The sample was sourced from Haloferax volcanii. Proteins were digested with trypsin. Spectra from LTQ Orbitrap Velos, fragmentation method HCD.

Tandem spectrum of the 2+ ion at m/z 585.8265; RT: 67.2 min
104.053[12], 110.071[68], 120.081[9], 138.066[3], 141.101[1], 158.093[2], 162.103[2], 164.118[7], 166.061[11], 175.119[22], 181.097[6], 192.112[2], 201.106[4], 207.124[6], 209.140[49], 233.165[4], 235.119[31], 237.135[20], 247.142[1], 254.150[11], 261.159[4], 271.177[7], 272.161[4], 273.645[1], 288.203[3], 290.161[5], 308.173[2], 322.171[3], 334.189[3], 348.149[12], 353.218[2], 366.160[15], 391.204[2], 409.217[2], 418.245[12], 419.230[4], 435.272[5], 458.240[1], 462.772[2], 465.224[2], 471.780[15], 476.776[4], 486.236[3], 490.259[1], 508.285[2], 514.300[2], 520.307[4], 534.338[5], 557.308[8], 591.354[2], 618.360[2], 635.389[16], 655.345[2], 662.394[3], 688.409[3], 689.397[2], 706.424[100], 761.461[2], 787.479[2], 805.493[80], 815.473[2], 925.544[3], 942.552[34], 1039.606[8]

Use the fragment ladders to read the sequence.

Precursor: m/z 585.8265; charge: 2+; neutral mass: 1169.638 Da.

The y series goes from the C-terminus, and its starting value is water plus a proton (19.018):
y1 175.119: +156.101 = R
y2 288.203: +113.084 = L/I
y3 435.272: +147.069 = F
y4 534.338: +99.066 = V
y5 635.389: +101.051 = T
y6 706.424: +71.035 = A
y7 805.493: +99.069 = V
y8 942.552: +137.059 = H
y9 1039.606: +97.054 = P
Delta mass, final y ion to intact peptide (MH+): 131.04 = M

b ladder, read from the N-terminal end, beginning with a proton (1.007):
b? 366.160: +365.153 = residues not identified by this step
b? 465.224: +99.064 = V

Matched peptide: MPHVATVFLR. Calculated mass: 1169.638 Da. Caveat: nothing in these steps tells L from I.

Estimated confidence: firm
Annotation:
ion	m/z
y6	706.42
y7	805.49
Imm-H	110.07
internal HV-CO	209.14
y8	942.55
internal PH	235.12
y1	175.12
internal HV	237.14
y5	635.39
b3	366.16
y8++	471.78
b3-H2O	348.15
Imm-M	104.05
y3-NH3	418.25
internal VAT-H2O	254.15
Imm-F	120.08
y9	1039.61
y2-NH3	271.18
internal PH-CO	207.12
y4	534.34
y3	435.27
internal VAT	272.16
a2	201.11
internal FL-CO	233.17
internal FL	261.16
y9++	520.31
internal ATVF	419.23
internal PHV	334.19
y6-H2O	688.41
y2	288.20
y6-NH3	689.40
y1-NH3	158.09
internal HVA	308.17
b4	465.22
y7-H2O	787.48
y8-H2O++	462.77
internal HVAT	409.22
y5-NH3	618.36
internal VF	247.14